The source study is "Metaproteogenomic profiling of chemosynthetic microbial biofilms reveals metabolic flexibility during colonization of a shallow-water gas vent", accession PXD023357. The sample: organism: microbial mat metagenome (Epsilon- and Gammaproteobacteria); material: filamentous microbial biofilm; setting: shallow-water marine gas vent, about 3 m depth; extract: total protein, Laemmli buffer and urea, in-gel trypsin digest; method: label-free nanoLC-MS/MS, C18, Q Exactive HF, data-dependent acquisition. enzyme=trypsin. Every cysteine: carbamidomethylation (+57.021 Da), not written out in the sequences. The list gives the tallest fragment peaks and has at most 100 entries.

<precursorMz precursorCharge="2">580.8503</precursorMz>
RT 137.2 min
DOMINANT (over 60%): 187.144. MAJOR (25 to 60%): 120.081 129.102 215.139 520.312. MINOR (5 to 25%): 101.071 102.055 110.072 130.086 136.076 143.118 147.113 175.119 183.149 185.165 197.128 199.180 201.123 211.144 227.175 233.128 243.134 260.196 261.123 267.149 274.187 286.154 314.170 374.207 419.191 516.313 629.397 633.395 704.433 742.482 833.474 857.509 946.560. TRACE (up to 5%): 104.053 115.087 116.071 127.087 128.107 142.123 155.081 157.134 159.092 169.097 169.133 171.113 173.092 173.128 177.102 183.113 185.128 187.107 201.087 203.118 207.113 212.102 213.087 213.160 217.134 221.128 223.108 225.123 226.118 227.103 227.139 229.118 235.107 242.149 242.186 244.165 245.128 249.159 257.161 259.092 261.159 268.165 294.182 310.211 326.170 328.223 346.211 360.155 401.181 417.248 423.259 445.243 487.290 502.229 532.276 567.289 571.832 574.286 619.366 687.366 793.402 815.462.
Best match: TLLEALPYIK - moderate or TLLEAIPYIK - very weak
These differ only by I and L, which have the same mass.
Peak identities (first sequence): 147.113 -> y1; 260.196 -> y2; 423.259 -> y3; 520.312 -> y4; 633.395 -> y5; 704.433 -> y6; 833.474 -> y7; 946.560 -> y8; 215.139 -> b2; 328.223 -> b3; 129.102 -> y1-18; 130.086 -> y1-17; 242.186 -> y2-18; 815.462 -> y7-18; 197.128 -> b2-18; 310.211 -> b3-18; 187.144 -> a2; 157.134 -> int. AL-28; 173.092 -> int. EA-28; 183.149 -> int. LP-28; 185.128 -> int. AL; 199.180 -> int. LL-28; 201.087 -> int. EA; 211.144 -> int. LP; 225.123 -> int. LE-18; 227.175 -> int. LL; 233.128 -> int. PY-28; 243.134 -> int. LE; 261.123 -> int. PY; 314.170 -> int. LEA; 374.207 -> int. LPY; 445.243 -> int. ALPY; 487.290 -> int. LPYI; 102.055 -> imm E; 136.076 -> imm Y